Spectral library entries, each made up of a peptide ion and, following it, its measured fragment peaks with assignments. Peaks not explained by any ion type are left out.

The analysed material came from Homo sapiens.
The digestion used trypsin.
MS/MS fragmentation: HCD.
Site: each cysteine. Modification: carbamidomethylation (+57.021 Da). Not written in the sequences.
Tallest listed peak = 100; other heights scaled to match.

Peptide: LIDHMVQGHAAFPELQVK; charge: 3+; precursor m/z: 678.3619
101.0717	15 imm(Q)
102.0557	18 imm(E)
110.0719	100 imm(H)
120.0814	66 imm(F)
129.1028	63 y1-H2O
130.0867	40 y1-NH3
147.1132	65 y1
199.1809	60 a2
227.1026	25 internal-PE
227.1767	11 b2
242.1514	12 internal-LQ
246.1817	18 y2
253.0933	20 internal-DH
340.1882	20 internal-PEL
356.2302	9 y3-H2O
357.2134	23 y6++
384.1352	15 internal-DHM
468.2477	16 internal-PELQ
487.3240	15 y4
516.2587	47 b9++
551.7780	39 b10++
567.3126	13 internal-PELQV
587.2958	35 b11++
602.9746	12 y16+++
610.3085	11 b5
660.8300	25 b12++
712.3829	11 y13++
713.4221	56 y6
773.8754	23 b14++
830.4114	11 b15++
837.4344	13 b7
846.4333	14 y15++
860.4945	19 y7
894.4551	25 b8
903.9512	16 y16++
931.5278	25 y8
1002.5654	27 y9
ID confidence: 0.99

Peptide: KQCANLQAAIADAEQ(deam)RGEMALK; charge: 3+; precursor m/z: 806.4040
101.0712	24 imm(Q)
120.0806	34 b2-H2O++
129.1025	100 y1-H2O
130.0864	43 y1-NH3
133.0430	10 imm(C(cam))
147.1131	72 y1
239.1497	25 b2-H2O
240.1339	13 b2-NH3
242.1499	9 internal-LQ
260.1962	39 y2
422.2098	14 b7++
457.7279	26 b8++
462.2739	12 y4
567.2838	42 y10++
715.3495	12 b6
752.3738	11 y14++
787.8940	20 y15++
800.7183	26 precursor-NH3+++
843.4064	26 b7
851.9193	27 y16++
908.4569	12 y17++
914.4450	12 b8
965.4814	11 y18++
978.4647	9 b18++
978.9662	20 b18++ isotope
985.4908	45 b9
1000.9974	11 y19++
1043.9812	11 b19++
1079.5018	55 b20++
1081.0217	62 y20++
1133.5468	35 y10
1136.0381	31 b21++
1136.5424	50 y21-NH3++
1145.0421	23 y21++
1248.5720	27 y11
1319.6315	66 y12
1432.6855	24 y13
1503.7351	11 y14
1504.7410	11 y14 isotope
1574.7605	27 y15
ID confidence: 0.99

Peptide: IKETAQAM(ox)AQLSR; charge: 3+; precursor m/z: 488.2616
173.0923	2 internal-TA
175.1189	11 y1
200.1029	12 internal-AQ
219.0798	9 internal-AM(ox)
242.1489	5 internal-QL
242.1858	11 b2
262.1508	27 y2
347.1389	2 internal-QAM(ox)
371.2274	5 b3
375.2350	46 y3
472.2758	2 b4
485.2836	4 y4-H2O
486.2688	6 y4-NH3
503.2935	43 y4
543.3165	8 b5
557.3033	5 y5-NH3
574.3307	100 y5
654.3461	2 b6-NH3
657.3666	11 y6-CH4SO
671.3708	11 b6
721.3651	25 y6
724.3971	2 b7-H2O
725.3810	4 b7-NH3
728.4030	9 y7-CH4SO
742.4097	16 b7
792.4036	20 y7
872.4259	2 b8-NH3
889.4515	2 b8
ID confidence: 0.95

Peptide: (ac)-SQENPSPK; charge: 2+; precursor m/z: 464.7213
102.0545	40 a1
129.1016	14 y1-H2O
130.0500	6 b1
130.0865	4 y1-NH3
147.1126	12 y1
157.0964	4 internal-PS-CO
167.0817	6 internal-PS-H2O
185.0920	6 internal-PS
212.1023	22 internal-NP
216.0992	4 internal-EN-CO
226.1561	6 y2-H2O
230.1126	13 a2
240.0974	35 b2-H2O
241.0832	6 b2-NH3
244.0938	9 internal-EN
244.1649	70 y2
258.1085	29 b2
331.1979	12 y3
369.1410	3 b3-H2O
370.1268	4 b3-NH3
387.1547	10 b3
391.1943	13 y7-H2O++
410.2433	8 y4-H2O
428.2482	48 y4
456.2129	8 precursor-NH3++
501.2035	7 b4
525.2719	6 y5-NH3
542.2898	33 y5
653.3253	13 y6-H2O
671.3337	100 y6
782.3651	43 y7-NH3
799.3965	11 y7
ID confidence: 0.99

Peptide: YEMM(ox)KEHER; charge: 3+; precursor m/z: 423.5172
102.0547	3 imm(E)
104.0524	2 imm(M)
136.0754	100 imm(Y)
175.1181	5 y1
233.0946	3 internal-EM-CO
261.0901	2 internal-EM
265.1181	25 a2
276.1388	1 internal-M(ox)K
279.0847	1 internal-MM(ox)
293.1126	9 b2
304.1609	4 y2
349.6826	4 y5++
402.1845	3 precursor-CH4SO+++
417.8434	2 precursor-NH3+++
441.2201	12 y3
456.7209	21 y7-CH4SO++
480.2057	1 y7-NH3++
488.7194	31 y7++
521.2415	19 y8-CH4SO++
544.2354	22 y8-H2O++
553.2406	25 y8++
570.2614	14 y4
698.3563	16 y5
781.3932	4 y6-CH4SO
845.3950	4 y6
ID confidence: 0.85
Other contenders: YEM(ox)MKEHER 0.10